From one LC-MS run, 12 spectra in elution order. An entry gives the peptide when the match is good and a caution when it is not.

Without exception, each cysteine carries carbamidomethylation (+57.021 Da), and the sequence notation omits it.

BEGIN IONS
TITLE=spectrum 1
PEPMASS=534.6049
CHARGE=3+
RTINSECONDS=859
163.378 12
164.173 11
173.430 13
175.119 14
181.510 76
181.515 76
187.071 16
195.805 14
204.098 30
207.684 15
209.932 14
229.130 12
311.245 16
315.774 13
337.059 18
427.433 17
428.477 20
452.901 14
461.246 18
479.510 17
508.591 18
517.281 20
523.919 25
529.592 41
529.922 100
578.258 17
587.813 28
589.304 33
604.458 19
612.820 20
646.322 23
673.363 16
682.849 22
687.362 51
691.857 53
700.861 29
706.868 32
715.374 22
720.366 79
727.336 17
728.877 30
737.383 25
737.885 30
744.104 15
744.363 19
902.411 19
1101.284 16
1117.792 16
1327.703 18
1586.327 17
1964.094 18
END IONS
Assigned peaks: no ion series assigned
What it could be: not identified

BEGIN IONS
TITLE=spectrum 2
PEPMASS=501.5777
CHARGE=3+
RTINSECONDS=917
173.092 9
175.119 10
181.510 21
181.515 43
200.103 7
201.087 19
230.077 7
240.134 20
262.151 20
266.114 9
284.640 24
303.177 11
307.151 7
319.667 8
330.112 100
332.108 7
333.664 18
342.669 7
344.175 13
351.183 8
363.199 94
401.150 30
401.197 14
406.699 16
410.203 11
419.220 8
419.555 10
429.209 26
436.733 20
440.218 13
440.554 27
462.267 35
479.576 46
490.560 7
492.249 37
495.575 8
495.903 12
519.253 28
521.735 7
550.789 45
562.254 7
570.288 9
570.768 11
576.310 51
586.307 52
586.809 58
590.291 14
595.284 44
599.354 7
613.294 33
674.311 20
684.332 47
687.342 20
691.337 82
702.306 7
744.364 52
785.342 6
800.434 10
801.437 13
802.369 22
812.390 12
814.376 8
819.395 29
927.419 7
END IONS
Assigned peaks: 175.119 [y1+] | 200.103 [AQ internal] | 230.077 [DN internal] | 262.151 [y2+] | 307.151 [b7++] | 333.664 [b8-H2O++] | 342.669 [b8++] | 363.199 [y3+] | 401.197 [y7-H2O++] | 406.699 [b9++] | 410.203 [y7++] | 429.209 [b5+] | 462.267 [y4+] | 495.575 [parent-H2O+++] | 495.903 [parent-NH3+++] | 562.254 [b12-NH3++] | 570.768 [b12++] | 576.310 [y5+] | 613.294 [b7+] | 674.311 [y6-NH3+] | 684.332 [b8+] | 691.337 [y6+] | 802.369 [y7-NH3+] | 812.390 [b9+] | 819.395 [y7+] | 927.419 [b10+]
What it could be: {"GGAKDPSAQDNVTSR": "99%"}

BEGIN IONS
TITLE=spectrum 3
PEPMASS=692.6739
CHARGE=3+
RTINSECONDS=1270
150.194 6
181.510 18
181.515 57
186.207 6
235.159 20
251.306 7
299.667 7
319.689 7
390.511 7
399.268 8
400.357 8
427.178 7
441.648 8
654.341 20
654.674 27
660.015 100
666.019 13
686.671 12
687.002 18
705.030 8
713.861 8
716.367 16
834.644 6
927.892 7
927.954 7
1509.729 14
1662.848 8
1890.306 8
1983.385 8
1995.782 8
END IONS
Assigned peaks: no ion series assigned
What it could be: unidentified

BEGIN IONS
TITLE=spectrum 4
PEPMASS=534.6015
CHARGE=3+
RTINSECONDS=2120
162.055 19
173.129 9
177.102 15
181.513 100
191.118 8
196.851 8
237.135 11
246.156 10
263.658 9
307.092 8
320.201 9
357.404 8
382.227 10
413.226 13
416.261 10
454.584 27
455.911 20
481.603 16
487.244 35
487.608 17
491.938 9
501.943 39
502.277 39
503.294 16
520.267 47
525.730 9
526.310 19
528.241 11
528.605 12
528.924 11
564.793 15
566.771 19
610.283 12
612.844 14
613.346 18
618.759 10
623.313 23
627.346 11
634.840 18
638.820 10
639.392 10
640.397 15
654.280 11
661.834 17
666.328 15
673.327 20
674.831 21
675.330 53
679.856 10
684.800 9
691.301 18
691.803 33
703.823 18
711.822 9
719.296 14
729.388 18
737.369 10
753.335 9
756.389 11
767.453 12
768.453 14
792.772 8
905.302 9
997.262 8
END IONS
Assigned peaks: no ion series assigned
What it could be: no reliable match

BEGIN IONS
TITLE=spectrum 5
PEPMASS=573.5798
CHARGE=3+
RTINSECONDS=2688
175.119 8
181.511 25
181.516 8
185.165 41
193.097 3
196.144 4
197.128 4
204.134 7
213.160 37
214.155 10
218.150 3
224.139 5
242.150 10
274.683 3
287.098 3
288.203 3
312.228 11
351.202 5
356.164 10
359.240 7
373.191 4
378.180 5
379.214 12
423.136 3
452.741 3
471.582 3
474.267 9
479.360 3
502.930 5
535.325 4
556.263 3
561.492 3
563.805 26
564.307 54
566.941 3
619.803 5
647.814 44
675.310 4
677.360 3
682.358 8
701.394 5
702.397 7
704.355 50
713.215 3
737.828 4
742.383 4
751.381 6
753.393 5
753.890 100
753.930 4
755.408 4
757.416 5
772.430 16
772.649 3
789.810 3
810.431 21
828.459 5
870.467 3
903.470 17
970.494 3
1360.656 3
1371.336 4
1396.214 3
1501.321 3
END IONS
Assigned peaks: 204.134 [y2+] | 287.098 [b3+] | 351.202 [y3+] | 535.325 [y5+] | 682.358 [y6+] | 753.393 [y7+]
What it could be: {"NGDYQCNNAM(+15.99)ALFGK": "75%"}

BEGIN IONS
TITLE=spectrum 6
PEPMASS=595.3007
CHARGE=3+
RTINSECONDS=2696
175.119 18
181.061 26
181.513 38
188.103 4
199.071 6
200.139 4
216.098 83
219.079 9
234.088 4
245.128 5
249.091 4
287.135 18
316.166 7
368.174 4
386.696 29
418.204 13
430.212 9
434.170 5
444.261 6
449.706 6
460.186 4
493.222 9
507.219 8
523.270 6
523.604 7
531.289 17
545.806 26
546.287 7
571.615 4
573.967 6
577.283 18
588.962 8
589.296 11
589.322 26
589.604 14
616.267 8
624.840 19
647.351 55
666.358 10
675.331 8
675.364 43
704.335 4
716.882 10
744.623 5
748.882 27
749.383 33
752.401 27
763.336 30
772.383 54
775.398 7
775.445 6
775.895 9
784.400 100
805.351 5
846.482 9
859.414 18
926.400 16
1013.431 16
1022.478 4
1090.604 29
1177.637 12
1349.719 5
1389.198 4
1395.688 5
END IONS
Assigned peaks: no ion series assigned
What it could be: no confident match
Seems to contain ions of: SQAM(+15.99)TASPFAKPFIDR, 3+, precursor 594.97. Ions: 175.119 [y1+] | 216.098 [b2+] | 287.135 [b3+] | 434.170 [b4+] | 647.351 [y5+] | 775.445 [y6+] | 846.482 [y7+] | 1090.604 [y9+] | 1177.637 [y10+] | 1349.719 [y12+]

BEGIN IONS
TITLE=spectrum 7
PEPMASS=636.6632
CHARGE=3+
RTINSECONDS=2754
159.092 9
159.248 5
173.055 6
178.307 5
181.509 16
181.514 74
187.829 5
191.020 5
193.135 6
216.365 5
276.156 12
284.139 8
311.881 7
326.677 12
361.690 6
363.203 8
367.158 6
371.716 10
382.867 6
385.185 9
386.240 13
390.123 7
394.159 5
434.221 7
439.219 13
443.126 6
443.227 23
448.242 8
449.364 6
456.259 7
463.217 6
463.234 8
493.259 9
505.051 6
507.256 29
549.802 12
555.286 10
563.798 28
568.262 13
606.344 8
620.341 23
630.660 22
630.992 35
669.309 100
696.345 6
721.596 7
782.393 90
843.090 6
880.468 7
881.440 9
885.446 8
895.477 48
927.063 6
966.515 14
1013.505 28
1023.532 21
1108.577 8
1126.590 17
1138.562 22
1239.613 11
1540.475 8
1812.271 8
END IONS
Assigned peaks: no ion series assigned
What it could be: unknown

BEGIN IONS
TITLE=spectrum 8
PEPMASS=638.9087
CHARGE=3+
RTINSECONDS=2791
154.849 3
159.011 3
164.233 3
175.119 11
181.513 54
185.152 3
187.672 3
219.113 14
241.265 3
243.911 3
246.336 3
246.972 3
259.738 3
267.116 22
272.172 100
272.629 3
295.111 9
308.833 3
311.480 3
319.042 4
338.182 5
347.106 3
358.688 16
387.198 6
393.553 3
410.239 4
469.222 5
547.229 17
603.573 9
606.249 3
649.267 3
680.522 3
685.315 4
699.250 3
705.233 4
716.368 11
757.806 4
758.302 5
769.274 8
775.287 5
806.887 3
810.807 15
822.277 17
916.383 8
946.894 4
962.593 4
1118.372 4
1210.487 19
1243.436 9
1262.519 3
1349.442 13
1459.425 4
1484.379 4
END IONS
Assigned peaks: no ion series assigned
What it could be: no reliable match

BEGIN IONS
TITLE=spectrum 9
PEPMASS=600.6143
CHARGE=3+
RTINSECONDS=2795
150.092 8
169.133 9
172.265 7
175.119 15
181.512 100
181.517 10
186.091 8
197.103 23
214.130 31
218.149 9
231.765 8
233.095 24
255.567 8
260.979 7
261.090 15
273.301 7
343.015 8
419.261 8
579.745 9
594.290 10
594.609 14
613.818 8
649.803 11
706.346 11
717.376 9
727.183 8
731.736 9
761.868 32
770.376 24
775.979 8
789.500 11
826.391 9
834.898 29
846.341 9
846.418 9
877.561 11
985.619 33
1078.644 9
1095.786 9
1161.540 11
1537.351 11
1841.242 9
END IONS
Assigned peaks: 218.149 [y2+] | 233.095 [a2+] | 261.090 [b2+] | 594.609 [parent-H2O+++] | 649.803 [y10++] | 706.346 [y11++] | 717.376 [y6+] | 761.868 [y12-NH3++] | 770.376 [y12++] | 834.898 [y13++] | 846.418 [y7+] | 1161.540 [y9+]
What it could be: {"MEQLHWEEQELEAK": "99%"}

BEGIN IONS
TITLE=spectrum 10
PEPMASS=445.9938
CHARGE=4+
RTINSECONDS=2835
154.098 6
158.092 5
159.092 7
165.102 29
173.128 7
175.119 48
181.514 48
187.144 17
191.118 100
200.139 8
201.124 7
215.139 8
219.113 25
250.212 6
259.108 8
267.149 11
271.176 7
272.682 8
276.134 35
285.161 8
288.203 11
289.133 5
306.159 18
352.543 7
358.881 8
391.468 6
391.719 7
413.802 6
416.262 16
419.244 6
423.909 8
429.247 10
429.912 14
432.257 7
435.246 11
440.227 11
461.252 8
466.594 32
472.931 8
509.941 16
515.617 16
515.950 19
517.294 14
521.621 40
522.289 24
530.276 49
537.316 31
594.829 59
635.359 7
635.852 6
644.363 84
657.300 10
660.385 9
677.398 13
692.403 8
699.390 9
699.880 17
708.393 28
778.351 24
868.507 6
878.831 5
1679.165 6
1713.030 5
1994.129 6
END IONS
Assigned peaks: 158.092 [y1-NH3+] | 175.119 [y1+] | 191.118 [a2+] | 219.113 [b2+] | 276.134 [FQ internal] | 289.133 [y2-NH3+] | 306.159 [y2+] | 391.468 [y12++++] | 391.719 [y12++++ 13C] | 419.244 [y3+] | 429.912 [y10+++] | 521.621 [y12+++] | 530.276 [y4-H2O+] | 537.316 [y8++] | 594.829 [y9++] | 635.359 [y10-H2O++] | 635.852 [y10-NH3++] | 644.363 [y10++] | 699.390 [y11-H2O++] | 699.880 [y11-NH3++] | 708.393 [y11++]
What it could be: {"AFFQVDKQLREIMR": "99%"}

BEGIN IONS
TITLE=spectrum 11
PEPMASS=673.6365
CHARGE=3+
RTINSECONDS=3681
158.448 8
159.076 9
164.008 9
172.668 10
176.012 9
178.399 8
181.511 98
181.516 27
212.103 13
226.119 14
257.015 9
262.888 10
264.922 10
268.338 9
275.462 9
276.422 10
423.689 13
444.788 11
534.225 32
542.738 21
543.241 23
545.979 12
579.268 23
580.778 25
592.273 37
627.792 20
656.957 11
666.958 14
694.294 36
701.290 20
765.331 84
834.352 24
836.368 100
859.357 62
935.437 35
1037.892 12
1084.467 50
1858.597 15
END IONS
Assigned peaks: no ion series assigned
What it could be: unknown

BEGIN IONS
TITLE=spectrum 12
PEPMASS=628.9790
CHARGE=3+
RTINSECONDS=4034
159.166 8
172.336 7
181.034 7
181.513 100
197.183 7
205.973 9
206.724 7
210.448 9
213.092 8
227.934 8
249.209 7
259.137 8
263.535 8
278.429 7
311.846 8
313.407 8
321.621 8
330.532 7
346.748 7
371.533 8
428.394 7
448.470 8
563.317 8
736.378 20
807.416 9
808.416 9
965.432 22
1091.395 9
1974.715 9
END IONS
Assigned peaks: 736.378 [y5+] | 807.416 [y6+] | 808.416 [y6+ 13C] | 965.432 [b9+]
What it could be: {"SYLRTDGGDIAWDFIR": "60%"}

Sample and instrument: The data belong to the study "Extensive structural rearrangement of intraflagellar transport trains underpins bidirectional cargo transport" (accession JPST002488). The sample was sourced from Chlamydomonas reinhardtii. The study determines the structure of retrograde intraflagellar transport trains in Chlamydomonas cilia using cryo-electron tomography and in situ cross-linking mass spectrometry. Cilia from a temperature-sensitive dynein-2 mutant, shifted to the restrictive temperature to enrich retrograde trains, were cross-linked with DSSO during deciliation. Size-exclusion fractions of the digest were analysed by LC-MS in two independent preparations. Protease: trypsin. Run on Orbitrap Eclipse.